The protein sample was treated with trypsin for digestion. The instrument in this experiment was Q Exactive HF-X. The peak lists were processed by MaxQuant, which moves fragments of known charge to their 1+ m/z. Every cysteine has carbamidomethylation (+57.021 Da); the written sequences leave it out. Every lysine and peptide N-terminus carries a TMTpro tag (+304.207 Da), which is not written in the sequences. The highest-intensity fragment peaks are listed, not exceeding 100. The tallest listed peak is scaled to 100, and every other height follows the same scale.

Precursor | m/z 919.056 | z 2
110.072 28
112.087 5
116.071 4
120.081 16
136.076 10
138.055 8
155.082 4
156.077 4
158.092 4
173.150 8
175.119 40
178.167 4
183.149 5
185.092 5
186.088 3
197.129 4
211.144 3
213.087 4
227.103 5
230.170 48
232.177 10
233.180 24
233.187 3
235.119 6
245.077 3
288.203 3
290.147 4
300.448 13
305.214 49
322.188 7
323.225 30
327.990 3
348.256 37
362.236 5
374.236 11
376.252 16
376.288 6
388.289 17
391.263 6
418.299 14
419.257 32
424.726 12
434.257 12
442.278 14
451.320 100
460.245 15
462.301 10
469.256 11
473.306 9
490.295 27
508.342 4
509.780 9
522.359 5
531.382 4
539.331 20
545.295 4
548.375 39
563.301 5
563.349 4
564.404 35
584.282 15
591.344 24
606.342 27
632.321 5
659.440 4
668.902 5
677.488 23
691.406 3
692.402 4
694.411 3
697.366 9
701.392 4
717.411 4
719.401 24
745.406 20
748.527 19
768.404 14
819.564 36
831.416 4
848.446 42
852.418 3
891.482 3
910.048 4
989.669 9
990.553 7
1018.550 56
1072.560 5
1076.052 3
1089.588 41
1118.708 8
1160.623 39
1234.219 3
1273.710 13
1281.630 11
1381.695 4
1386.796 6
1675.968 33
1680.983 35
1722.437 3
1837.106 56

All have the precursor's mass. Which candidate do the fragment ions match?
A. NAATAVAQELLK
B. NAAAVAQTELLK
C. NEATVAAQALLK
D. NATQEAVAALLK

The answer is D. Count the b and y ions that match: 8 for A, 8 for B, 9 for C and 17 for D.

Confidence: confident
Fragment assignments:
305.21 tag ion
391.26 a1
419.26 b1
451.32 y1
462.30 a2
490.30 b2
563.35 a3
564.40 y2
591.34 b3
677.49 y3
691.41 a4
701.39 b4-H2O
719.40 b4
748.53 y4
819.56 y5
831.42 b5-NH3
848.45 b5
910.05 precursor-H2O(2+)
989.67 y7
990.55 a7
1018.55 b7
1072.56 b8-NH3
1089.59 b8
1118.71 y8
1160.62 b9
1273.71 b10
1386.80 b11
1837.11 precursor